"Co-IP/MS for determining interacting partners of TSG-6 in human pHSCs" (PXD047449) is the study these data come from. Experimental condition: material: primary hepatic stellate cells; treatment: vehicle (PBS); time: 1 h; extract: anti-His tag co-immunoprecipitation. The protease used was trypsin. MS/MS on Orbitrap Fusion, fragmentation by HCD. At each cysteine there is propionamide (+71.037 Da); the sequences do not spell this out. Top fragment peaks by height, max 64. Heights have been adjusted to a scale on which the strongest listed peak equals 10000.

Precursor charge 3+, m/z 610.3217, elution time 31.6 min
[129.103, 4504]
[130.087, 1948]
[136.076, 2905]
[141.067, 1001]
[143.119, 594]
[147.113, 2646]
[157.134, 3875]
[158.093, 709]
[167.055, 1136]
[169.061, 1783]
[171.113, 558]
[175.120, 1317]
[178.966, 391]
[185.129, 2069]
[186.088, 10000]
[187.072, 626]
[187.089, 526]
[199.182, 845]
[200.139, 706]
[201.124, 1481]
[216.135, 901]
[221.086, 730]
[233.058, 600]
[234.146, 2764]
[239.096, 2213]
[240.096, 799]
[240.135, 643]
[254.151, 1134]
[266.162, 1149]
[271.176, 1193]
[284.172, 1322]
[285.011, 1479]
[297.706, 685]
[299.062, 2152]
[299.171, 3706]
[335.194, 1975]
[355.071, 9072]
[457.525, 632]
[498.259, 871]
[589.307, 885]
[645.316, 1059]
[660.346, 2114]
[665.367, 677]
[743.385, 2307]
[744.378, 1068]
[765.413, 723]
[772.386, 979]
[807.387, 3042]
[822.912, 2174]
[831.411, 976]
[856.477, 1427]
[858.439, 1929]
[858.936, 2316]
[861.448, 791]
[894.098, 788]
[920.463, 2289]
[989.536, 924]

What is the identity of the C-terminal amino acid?
Lysine (K).

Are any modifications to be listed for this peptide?
No modification to report.

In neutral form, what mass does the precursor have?
In daltons, 1827.943, from (m/z − 1.00728) × 3.

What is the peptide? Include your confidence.
IADGSVKREDIFYTSK (secure)

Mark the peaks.
129.103 [y1-H2O]; 157.134 [a2]; 136.076 [immonium Y]; 234.146 [y2]; 147.113 [y1]; 858.936 [y15++ isotope]; 822.912 [y14++]; 185.129 [b2]; 335.194 [y3]; 130.087 [y1-NH3]; 858.439 [y15++]; 216.135 [y2-H2O]; 498.259 [y4]; 765.413 [y13++]